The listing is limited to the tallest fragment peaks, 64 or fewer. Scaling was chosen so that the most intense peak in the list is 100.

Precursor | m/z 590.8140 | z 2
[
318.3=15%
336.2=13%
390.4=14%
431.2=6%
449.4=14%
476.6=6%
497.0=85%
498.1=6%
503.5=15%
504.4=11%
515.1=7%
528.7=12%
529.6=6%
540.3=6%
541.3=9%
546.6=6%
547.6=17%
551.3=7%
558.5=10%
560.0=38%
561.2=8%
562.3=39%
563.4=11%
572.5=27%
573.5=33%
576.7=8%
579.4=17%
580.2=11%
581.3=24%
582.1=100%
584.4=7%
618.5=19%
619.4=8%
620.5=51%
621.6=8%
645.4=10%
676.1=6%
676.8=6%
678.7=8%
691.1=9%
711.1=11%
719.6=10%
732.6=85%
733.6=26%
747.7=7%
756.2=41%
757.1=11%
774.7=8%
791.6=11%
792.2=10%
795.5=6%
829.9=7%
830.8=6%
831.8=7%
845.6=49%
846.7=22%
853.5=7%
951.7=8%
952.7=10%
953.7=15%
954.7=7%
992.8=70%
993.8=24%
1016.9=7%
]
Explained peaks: 390.4 y(4), 503.5 y(5) +I, 618.5 y(6) +D, 732.6 y(7) +N, 845.6 y(8) +L, 992.8 y(9) +F, 497.0 y(9)^2, 336.2 b(3) +TSF, 449.4 b(4) +L, 791.6 b(7) +NDI, 318.3 b(3)-18, 582.1 prec-18^2, 619.4 y(6) 13C, 733.6 y(7) 13C, 846.7 y(8) 13C, 993.8 y(9) 13C
Peptide: TSFLNDIGSVK
Probability correct: 99%
Modifications: none | Chemical formula: C52H85N13O18 | Calculated mass: 1179.6136 Da | Share of listed intensity explained: 48% | Backbone bonds with an ion: 6 of 10 | From protein: MICOS complex subunit MIC60 (SELMODRAFT_446862, D8SUZ6) | Residues: 489-499

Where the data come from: The sample was obtained from Selaginella moellendorffii. The sample: run type: fraction series; material: green tissue; extract: native protein extract, size exclusion chromatography; fraction: SEC fraction 03. The proteins underwent trypsin digestion. What were the spectra measured on? Orbitrap Fusion Lumos. The fragment scans are low resolution (about ±0.5 m/z).